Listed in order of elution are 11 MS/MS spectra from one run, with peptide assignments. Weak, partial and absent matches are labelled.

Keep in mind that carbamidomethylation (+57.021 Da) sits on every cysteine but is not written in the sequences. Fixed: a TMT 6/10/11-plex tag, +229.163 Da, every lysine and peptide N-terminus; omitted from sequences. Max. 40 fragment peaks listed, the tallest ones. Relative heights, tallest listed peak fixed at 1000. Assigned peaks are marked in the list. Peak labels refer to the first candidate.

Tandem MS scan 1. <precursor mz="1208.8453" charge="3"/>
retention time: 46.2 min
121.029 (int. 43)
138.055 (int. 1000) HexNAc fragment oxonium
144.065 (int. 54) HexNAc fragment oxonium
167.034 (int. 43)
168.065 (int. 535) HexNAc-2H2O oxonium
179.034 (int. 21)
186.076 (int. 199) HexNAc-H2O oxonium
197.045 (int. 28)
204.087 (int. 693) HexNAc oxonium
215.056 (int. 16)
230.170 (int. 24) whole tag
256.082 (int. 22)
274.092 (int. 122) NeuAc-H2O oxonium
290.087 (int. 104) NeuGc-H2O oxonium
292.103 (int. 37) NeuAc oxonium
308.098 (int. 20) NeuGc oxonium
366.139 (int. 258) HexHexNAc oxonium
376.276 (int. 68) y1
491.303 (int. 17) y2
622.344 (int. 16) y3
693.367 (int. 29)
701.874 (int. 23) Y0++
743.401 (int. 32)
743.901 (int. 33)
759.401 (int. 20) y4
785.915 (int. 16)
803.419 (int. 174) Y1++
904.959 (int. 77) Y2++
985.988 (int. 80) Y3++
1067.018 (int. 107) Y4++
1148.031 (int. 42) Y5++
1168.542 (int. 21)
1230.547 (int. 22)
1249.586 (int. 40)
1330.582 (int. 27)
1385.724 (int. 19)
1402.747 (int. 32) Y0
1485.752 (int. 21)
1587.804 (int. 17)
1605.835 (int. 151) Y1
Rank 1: N(HexNAc4Hex5NeuAc1NeuGc1)ATQHMDK via the M+1 peak
Reliability: probable, 90%
Other candidates: none found
Precursor neutral mass: 3623.514 Da (M+1 peak) | Order taken from the database: N1-Q4

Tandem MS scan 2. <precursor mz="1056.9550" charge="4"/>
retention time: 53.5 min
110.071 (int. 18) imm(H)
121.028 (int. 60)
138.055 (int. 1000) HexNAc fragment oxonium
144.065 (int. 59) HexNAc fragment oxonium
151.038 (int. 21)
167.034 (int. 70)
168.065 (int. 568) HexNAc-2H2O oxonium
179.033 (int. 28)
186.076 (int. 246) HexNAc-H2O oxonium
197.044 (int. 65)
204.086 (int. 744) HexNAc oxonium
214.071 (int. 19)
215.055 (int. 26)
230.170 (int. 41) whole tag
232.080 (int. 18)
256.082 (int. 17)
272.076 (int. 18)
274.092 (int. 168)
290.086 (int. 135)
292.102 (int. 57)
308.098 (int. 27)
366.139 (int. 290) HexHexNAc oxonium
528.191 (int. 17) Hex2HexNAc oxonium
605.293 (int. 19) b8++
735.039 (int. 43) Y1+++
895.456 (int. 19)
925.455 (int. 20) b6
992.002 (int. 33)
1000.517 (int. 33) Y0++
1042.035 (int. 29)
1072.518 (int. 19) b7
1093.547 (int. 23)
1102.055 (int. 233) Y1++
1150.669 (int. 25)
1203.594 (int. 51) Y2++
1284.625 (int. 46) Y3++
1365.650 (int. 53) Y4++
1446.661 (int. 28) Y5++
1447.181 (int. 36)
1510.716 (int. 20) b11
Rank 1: HTEQAEFHVSDNK, glycosylated (about 2223 Da of glycan, composition uncertain), taking the precursor as the M+2 isotope peak
Reliability: probable, 90%
Other candidates: none found
Precursor neutral mass: 4223.791 Da

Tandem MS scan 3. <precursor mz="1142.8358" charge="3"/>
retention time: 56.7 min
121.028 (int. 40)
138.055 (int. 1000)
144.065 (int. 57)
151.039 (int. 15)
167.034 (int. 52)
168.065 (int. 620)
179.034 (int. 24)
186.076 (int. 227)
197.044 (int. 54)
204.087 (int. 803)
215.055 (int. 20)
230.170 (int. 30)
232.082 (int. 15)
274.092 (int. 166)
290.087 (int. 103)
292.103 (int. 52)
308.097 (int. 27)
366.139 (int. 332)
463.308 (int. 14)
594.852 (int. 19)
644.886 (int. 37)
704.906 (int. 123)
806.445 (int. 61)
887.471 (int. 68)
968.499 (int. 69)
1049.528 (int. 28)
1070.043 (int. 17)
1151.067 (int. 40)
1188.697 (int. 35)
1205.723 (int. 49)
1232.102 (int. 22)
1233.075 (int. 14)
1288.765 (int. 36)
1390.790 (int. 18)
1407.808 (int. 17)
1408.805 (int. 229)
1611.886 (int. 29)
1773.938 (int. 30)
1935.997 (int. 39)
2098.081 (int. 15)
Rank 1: no reliable match
Precursor neutral mass: 3425.486 Da

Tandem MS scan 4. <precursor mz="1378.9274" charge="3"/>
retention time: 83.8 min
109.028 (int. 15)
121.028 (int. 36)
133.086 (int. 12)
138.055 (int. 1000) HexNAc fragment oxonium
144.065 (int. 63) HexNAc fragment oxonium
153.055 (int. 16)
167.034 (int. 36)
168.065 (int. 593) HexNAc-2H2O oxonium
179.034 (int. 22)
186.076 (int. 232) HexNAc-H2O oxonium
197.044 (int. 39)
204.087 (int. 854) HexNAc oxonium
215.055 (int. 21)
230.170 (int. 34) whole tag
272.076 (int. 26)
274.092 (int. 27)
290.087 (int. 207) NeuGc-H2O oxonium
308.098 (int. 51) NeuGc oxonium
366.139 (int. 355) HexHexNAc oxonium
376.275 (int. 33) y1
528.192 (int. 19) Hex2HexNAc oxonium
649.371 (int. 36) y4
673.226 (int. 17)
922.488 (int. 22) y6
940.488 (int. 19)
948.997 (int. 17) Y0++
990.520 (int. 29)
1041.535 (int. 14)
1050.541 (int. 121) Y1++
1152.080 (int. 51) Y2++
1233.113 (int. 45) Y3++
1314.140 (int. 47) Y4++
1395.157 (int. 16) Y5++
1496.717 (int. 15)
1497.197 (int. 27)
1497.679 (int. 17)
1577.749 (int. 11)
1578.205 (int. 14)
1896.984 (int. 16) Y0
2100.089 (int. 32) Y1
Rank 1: N(HexNAc4Hex5NeuGc2)SSLCALCIGSEK via the M+1 peak
Reliability: probable, 90%
Other candidates: none found
Precursor neutral mass: 4133.760 Da (M+1 peak) | Order taken from the database: N1-L7, C8-I9, G10-E12

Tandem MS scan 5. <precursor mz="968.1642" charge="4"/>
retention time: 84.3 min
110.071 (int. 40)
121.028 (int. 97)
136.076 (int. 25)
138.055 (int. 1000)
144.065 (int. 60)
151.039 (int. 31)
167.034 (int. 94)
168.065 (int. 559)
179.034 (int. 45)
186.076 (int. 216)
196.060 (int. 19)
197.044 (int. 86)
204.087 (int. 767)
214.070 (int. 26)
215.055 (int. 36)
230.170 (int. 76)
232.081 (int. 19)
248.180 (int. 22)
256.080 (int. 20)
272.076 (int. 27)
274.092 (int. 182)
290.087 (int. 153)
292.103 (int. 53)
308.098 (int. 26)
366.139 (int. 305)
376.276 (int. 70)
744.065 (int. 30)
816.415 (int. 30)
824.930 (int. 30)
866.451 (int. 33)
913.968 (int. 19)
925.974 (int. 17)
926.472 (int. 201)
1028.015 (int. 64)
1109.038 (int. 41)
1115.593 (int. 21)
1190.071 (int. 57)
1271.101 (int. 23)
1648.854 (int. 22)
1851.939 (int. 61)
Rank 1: unknown
Precursor neutral mass: 3868.628 Da

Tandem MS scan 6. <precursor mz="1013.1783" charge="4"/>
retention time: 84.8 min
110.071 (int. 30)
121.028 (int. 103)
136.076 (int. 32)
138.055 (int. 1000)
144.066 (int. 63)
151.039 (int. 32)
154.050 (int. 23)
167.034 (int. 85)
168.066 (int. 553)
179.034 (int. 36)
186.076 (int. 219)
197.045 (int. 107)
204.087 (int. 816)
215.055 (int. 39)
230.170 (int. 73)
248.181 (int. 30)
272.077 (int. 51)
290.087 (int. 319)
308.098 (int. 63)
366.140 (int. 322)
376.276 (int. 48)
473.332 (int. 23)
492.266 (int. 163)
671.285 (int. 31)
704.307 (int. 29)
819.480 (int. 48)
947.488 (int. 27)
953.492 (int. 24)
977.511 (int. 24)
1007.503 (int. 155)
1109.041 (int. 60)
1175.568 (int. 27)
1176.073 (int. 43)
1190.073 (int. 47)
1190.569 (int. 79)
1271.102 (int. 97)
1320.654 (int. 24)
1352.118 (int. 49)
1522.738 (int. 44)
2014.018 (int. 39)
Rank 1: unidentified
Precursor neutral mass: 4048.684 Da

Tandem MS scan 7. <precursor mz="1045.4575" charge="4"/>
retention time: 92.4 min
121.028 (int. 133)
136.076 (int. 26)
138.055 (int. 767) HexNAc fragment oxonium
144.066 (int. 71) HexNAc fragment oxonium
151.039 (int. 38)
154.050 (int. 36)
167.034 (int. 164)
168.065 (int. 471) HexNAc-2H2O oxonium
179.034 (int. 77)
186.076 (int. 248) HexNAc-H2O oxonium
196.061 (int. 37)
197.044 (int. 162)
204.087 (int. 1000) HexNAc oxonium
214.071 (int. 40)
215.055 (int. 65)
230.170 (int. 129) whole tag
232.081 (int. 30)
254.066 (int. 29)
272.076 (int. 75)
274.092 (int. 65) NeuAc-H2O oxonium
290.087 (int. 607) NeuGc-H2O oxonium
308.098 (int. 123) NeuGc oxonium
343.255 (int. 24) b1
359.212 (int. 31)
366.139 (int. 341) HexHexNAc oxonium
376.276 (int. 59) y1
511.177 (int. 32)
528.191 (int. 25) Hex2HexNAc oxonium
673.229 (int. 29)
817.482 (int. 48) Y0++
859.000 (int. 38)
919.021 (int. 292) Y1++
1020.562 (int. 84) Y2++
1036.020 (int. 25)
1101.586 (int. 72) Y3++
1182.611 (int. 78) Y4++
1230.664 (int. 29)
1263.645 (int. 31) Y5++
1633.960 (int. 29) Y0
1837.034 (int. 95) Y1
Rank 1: LAEALTTSQN(HexNAc4Hex7NeuAc1NeuGc1)K
Reliability: probable, 90%
Other candidates: none found
Mass error: -4.1 ppm | Precursor neutral mass: 4177.801 Da | Order taken from the database: A2-N10

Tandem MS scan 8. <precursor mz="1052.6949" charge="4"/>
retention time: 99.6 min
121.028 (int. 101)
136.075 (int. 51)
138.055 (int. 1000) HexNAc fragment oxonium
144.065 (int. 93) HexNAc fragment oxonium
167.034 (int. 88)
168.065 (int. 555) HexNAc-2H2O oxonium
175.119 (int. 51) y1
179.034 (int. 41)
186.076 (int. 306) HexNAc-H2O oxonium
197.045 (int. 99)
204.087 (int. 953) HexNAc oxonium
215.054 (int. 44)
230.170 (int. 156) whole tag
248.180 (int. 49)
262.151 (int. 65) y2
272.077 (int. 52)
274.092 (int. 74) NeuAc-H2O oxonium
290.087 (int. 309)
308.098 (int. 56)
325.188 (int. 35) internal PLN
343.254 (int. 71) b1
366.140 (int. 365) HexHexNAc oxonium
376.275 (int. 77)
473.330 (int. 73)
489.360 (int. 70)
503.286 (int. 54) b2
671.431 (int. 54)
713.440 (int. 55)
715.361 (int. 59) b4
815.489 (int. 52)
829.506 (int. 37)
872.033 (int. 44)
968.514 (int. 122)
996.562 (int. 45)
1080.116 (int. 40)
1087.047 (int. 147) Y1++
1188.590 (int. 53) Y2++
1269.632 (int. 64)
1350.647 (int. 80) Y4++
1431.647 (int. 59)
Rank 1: LCPDCPLLAPLNDSR with an N-glycan of about 2238 Da, composition not settled
Reliability: probable, 90%
Other candidates: none found
Precursor neutral mass: 4206.750 Da

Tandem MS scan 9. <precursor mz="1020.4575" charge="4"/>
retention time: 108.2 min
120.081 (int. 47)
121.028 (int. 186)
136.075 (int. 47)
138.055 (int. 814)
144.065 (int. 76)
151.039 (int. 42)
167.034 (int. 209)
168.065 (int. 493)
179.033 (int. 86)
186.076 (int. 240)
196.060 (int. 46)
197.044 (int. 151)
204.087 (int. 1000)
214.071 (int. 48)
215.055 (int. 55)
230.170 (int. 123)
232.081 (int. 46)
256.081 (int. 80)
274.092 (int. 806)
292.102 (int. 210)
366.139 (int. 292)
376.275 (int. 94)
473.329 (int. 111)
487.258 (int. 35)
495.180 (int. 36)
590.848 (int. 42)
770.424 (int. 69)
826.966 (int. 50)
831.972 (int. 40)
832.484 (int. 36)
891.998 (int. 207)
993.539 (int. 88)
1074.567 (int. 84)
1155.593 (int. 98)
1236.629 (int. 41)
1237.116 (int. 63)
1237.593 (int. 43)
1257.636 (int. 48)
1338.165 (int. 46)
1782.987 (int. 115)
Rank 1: no reliable match
Precursor neutral mass: 4077.801 Da

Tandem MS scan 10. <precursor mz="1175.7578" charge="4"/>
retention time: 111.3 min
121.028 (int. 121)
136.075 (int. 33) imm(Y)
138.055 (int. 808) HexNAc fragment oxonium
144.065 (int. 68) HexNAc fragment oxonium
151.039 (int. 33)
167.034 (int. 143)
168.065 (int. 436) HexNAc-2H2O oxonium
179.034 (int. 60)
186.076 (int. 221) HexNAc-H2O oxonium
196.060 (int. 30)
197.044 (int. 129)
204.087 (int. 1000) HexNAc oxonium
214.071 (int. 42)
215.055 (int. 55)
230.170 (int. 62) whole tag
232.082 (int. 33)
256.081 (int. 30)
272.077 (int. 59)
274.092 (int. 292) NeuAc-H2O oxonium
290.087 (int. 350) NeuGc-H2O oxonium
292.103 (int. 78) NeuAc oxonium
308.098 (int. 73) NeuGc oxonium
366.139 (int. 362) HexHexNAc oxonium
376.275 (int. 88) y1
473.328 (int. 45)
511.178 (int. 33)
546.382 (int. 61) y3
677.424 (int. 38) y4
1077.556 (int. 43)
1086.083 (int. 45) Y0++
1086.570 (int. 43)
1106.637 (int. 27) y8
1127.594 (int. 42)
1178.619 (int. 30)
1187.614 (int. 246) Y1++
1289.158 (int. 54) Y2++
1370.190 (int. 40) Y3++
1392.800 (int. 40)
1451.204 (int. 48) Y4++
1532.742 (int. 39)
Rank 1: SNYELN(HexNAc4Hex5NeuAc1NeuGc2)DTLSQMGIK via the M+1 peak
Reliability: probable, 90%
Other candidates: none found
Precursor neutral mass: 4699.002 Da (M+1 peak) | Order taken from the database: S1-D7, T8-Q11, G13-I14

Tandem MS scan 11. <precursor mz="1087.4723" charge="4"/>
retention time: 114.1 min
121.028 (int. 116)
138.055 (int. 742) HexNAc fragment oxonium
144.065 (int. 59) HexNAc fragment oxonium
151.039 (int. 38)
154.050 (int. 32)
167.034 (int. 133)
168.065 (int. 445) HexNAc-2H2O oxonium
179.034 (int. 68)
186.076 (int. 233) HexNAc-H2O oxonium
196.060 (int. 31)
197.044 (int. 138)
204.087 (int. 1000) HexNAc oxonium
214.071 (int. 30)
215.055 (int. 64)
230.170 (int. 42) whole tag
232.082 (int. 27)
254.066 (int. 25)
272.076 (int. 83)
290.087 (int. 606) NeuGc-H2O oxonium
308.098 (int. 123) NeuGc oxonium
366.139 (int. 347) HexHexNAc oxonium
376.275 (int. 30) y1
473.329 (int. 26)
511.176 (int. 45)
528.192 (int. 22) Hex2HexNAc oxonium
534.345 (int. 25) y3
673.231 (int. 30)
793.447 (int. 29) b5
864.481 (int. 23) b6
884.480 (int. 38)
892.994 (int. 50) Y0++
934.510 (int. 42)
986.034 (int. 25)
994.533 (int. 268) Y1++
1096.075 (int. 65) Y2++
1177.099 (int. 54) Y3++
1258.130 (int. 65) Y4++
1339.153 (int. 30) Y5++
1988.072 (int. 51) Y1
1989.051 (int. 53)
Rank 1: TFMLAASWN(HexNAc4Hex7NeuGc2)GTK via the M+1 peak
Reliability: probable, 90%
Other candidates: none found
Precursor neutral mass: 4345.860 Da (M+1 peak) | Order taken from the database: T1-A5, S7-N9, G10-T11

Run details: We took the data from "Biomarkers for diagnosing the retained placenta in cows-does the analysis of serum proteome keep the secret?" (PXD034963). Species sampled: Bos taurus. Recorded for this sample: material: serum; time: 12-24 h after calving; mixed groups: retained placenta and physiologic puerperium samples plus pooled internal standard. Proteins were cut into peptides with trypsin. Spectra were acquired on Q Exactive.